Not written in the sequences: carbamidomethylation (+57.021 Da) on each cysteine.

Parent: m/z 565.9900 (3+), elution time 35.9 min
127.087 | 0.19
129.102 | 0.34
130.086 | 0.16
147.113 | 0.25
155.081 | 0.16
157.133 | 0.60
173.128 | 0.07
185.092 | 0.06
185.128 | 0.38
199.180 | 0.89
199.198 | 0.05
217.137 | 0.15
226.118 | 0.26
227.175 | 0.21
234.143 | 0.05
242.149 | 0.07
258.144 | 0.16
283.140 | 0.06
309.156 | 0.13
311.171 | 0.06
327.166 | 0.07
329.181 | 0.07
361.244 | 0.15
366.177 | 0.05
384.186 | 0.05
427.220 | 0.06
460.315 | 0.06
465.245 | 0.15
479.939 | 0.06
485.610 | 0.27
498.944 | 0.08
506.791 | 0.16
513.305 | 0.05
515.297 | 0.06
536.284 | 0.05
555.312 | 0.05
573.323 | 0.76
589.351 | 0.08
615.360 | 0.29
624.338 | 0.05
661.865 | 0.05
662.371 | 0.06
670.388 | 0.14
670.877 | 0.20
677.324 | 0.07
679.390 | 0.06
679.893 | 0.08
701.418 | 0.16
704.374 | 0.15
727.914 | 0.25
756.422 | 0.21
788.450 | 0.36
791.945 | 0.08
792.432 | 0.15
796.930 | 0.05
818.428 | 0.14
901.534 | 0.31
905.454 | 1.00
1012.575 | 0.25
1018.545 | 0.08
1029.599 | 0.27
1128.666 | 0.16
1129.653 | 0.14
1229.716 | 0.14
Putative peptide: LAGPQTVQLSKPSLEK
Estimated confidence: 99%
Modifications: none
Chemical formula: C75H130N20O24
Calculated monoisotopic mass: 1694.9567 Da
Precursor mass error: -5.0 ppm
Share of listed intensity explained: 64%
Cleavages seen: 12 of 15
Protein: PHD finger protein 21A (PHF21A, Q96BD5)
Taxon: Homo sapiens
Precursor neutral mass: 1694.948 Da
Order not fixed by the main ion series: P12-E15
Assignments:
147.113: y1+
573.323: y5+
701.418: y6+
788.450: y7+
901.534: y8+
1029.599: y9+
515.297: y9++
1128.666: y10+
1229.716: y11+
615.360: y11++
679.390: y12++
727.914: y13++
485.610: y13+++
756.422: y14++
791.945: y15++
185.128: b2+
242.149: b3+
129.102: y1-H2O+
130.086: y1-NH3+
258.144: y2-H2O+
555.312: y5-H2O+
1012.575: y9-NH3+
506.791: y9-NH3++
670.388: y12-H2O++
670.877: y12-NH3++
157.133: a2+
127.087: internal-GP-CO
155.081: internal-GP
185.092: internal-PS
226.118: internal-PQ
283.140: internal-GPQ
309.156: internal-PQT-H2O
311.171: internal-QTV-H2O
327.166: internal-PQT
329.181: internal-QTV
384.186: internal-GPQT
427.220: internal-PSLE
679.893: y12++ M+1

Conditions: Sample origin: Homo sapiens. Protease for the digest: trypsin. Fragmentation technique: HCD.